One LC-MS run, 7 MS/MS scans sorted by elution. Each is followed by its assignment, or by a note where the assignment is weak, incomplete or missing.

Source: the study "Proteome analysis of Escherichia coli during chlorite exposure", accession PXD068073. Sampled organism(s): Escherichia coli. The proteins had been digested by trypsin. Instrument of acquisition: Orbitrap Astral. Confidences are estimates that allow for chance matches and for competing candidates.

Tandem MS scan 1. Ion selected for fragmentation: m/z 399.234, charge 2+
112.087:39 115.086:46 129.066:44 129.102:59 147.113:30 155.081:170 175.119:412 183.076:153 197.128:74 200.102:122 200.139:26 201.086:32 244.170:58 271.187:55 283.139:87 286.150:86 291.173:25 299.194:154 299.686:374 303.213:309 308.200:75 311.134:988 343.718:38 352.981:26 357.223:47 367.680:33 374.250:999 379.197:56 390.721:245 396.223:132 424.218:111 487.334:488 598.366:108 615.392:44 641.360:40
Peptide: AQE(-h2o)IARK
Confidence: 90%
Elemental formula: C34H60N12O10 | Matched intensity: 76% | Neutral mass: 796.453 Da | Residues the ladder does not order: A1-Q2
Peak annotations:
374.250 y3
311.134 b3
487.334 y4
299.686 y5(2+)
303.213 y2
390.721 precursor-17(2+)
183.076 b2-17
396.223 a4
200.102 b2
424.218 b4
598.366 y5
283.139 a3
129.102 y1-18
244.170 y4(2+)
357.223 y3-17
112.087 imm(R-17)
147.113 y1
291.173 y5-17(2+)

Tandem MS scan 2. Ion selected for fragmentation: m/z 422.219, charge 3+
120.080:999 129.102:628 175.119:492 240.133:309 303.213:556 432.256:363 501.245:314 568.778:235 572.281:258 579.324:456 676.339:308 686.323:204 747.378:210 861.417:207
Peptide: KQFNAN(-nh3)FEKR
Confidence: 55%
Other contenders: KQFN(-nh3)ANFEKR, 15%
Neutral mass: 1263.635 Da
Peak annotations for the leading candidate:
120.080 b2-18(2+)
303.213 y2
175.119 y1
579.324 y4
432.256 y3
501.245 b4-17
240.133 b2-17
676.339 y5
572.281 b5-17
568.778 y9(2+)
747.378 y6
861.417 y7
686.323 b6

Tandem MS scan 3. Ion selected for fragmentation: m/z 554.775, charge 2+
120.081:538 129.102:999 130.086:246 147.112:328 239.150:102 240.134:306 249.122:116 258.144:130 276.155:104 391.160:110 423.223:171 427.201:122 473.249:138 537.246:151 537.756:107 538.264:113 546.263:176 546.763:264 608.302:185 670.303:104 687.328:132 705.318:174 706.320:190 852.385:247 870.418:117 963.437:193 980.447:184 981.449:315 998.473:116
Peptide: KQFN(-nh3)ANFEK
Confidence: 65%
Other contenders: KQFNAN(-nh3)FEK, 10%
Neutral mass: 1107.535 Da
Peak annotations for the leading candidate:
129.102 y1-18
120.081 imm(F)
147.112 y1
240.134 b2-17
852.385 y7
130.086 y1-17
608.302 y5
980.447 y8
546.263 precursor-17(2+)
705.318 y6
423.223 y3
258.144 y2-18
391.160 int NFE
276.155 y2
239.150 b2-18

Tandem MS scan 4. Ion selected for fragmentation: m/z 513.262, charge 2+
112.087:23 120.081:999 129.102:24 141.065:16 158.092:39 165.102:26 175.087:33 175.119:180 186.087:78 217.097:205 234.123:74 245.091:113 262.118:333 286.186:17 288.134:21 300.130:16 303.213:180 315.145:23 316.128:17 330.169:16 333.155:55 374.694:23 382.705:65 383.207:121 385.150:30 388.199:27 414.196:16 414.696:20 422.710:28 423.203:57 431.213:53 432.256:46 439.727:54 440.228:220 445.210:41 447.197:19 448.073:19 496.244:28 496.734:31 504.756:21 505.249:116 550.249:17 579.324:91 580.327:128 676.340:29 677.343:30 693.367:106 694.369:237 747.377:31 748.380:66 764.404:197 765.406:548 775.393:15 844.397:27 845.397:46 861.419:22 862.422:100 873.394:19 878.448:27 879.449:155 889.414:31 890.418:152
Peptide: FNANFEKR
Confidence: 99%
Elemental formula: C46H68N14O13 | Matched intensity: 52% | Neutral mass: 1024.509 Da | Cleavage: one end was not made by the enzyme | Residues the ladder does not order: none
Peak annotations:
120.081 imm(F)
262.118 b2
764.404 y6
175.119 y1
303.213 y2
245.091 b2-17
693.367 y5
579.324 y4
186.087 int NA
234.123 a2
382.705 y6(2+)
333.155 b3
439.727 y7(2+)
431.213 y7-17(2+)
432.256 y3
158.092 y1-17
747.377 y6-17
676.340 y5-17
878.448 y7
315.145 b3-18
112.087 imm(R-17)
861.419 y7-17
447.197 b4
316.128 b3-17
286.186 y2-17
300.130 int NAN

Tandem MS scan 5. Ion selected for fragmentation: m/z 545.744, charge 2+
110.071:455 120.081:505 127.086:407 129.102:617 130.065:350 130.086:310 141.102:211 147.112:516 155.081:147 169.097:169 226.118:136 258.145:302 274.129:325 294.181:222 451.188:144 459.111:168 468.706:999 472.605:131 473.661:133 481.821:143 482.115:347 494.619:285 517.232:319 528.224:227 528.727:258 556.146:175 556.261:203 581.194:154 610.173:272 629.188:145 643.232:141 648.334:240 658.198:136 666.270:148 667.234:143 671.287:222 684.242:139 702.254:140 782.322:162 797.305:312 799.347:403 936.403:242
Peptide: GPHQDMMFK
Confidence: 99%
Elemental formula: C47H71N13O13S2 | Matched intensity: 58% | Neutral mass: 1089.473 Da | Cleavage: one end was not made by the enzyme | Residues the ladder does not order: none
Peak annotations:
468.706 y7(2+)
129.102 y1-18
147.112 y1
120.081 imm(F)
110.071 imm(H)
127.086 a2
799.347 y6
274.129 b3-18
517.232 y8(2+)
797.305 b7
130.086 y1-17
936.403 y7
671.287 y5
294.181 y2
556.261 y4
782.322 y6-17
666.270 b6
155.081 b2

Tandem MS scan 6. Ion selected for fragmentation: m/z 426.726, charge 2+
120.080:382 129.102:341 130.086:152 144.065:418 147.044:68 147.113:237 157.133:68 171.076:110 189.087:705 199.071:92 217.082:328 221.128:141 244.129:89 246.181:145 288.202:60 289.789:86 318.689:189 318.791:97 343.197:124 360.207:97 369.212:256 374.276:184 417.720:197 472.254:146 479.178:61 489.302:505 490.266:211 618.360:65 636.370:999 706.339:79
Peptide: DTFDKVK
Confidence: 99%
Elemental formula: C38H61N9O13 | Matched intensity: 82% | Neutral mass: 851.437 Da | Cleavage: one end was not made by the enzyme | Residues the ladder does not order: none
Peak annotations:
636.370 y5
189.087 a2
489.302 y4
120.080 imm(F)
129.102 y1-18
217.082 b2
369.212 y6(2+)
147.113 y1
490.266 int FDKV
417.720 precursor-18(2+)
318.689 y5(2+)
374.276 y3
130.086 y1-17
246.181 y2
343.197 int DKV
360.207 y6-18(2+)
199.071 b2-18
244.129 int DK
706.339 b6
618.360 y5-18
479.178 b4

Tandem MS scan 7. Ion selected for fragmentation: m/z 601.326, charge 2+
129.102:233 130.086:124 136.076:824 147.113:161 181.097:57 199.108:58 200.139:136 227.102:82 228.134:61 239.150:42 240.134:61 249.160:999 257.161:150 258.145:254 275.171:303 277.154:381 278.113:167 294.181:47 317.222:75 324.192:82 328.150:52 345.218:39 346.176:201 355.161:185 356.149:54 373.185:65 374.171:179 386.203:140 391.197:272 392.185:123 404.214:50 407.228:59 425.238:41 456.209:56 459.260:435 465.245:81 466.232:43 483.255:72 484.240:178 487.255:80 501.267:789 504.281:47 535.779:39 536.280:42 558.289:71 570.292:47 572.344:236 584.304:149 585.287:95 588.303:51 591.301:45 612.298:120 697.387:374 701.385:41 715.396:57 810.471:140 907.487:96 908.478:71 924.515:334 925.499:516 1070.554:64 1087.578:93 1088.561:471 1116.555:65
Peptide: IYN(-nh3)ILTPEQK
Confidence: 55%
Neutral mass: 1200.637 Da
Peak annotations:
249.160 a2
136.076 imm(Y)
501.267 y4
925.499 y8
1088.561 y9
459.260 a4
277.154 b2
697.387 y6-18
275.171 y2
258.145 y2-17
129.102 y1-18
346.176 a3
355.161 int PEQ
374.171 b3
484.240 y4-17
147.113 y1
257.161 y2-18
584.304 y5-18
386.203 y3-18
810.471 y7-18
130.086 y1-17
907.487 y8-18
585.287 y5-17
227.102 int PE
324.192 int N(-nh3)IL
487.255 b4
483.255 y4-18
908.478 y8-17
1070.554 y9-18
199.108 int TP
181.097 int TP-18
715.396 y6
456.209 int TPEQ
328.150 int TPE
404.214 y3
536.280 y9-18(2+) 13C
425.238 int N(-nh3)ILT
701.385 b6
535.779 y9-18(2+)